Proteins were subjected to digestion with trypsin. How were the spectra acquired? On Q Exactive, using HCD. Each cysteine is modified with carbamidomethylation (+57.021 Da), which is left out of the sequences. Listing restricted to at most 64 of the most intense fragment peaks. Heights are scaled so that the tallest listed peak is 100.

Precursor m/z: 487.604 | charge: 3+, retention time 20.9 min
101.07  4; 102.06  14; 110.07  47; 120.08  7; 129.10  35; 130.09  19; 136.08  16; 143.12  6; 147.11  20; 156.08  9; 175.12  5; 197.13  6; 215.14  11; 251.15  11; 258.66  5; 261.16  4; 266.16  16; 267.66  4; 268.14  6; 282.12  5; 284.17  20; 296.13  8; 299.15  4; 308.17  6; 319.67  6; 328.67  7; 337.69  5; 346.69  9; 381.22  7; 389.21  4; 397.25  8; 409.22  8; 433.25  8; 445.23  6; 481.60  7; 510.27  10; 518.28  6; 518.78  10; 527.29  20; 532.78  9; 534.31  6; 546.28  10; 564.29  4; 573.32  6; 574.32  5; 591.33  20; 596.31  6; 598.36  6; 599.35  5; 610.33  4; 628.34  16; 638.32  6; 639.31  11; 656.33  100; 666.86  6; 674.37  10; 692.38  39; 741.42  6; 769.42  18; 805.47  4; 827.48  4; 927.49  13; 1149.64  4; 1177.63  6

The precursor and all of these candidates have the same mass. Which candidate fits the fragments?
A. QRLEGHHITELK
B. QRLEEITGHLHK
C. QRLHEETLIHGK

Option B. Matched b and y ions: 2 for A, 16 for B and 1 for C.

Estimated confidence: 99%
Peaks accounted for: 656.33 (b5+), 110.07 (immonium H), 692.38 (y6+), 129.10 (y1-H2O+), 527.29 (b4+), 591.33 (y5+), 147.11 (y1+), 284.17 (y2+), 130.09 (y1-NH3+), 769.42 (b6+), 266.16 (y2-H2O+), 628.34 (a5+), 102.06 (immonium E), 927.49 (b8+), 639.31 (b5-NH3+), 251.15 (int. HL), 215.14 (int. IT), 510.27 (b4-NH3+), 674.37 (y6-H2O+), 532.78 (b9++), 346.69 (y6++), 397.25 (y3+), 296.13 (int. TGH), 409.22 (int. ITGH), 481.60 (precursor-H2O+++), 328.67 (b5++), 381.22 (b3-NH3+), 638.32 (b5-H2O+), 197.13 (int. IT-H2O), 308.17 (int. GHL), 268.14 (b2-NH3+), 1177.63 (b10+), 445.23 (int. GHLH), 741.42 (a6+), 534.31 (y4+), 319.67 (b5-H2O++), 337.69 (y6-H2O++), 101.07 (a1+), 1149.64 (a10+), 805.47 (y7+), 267.66 (y4++)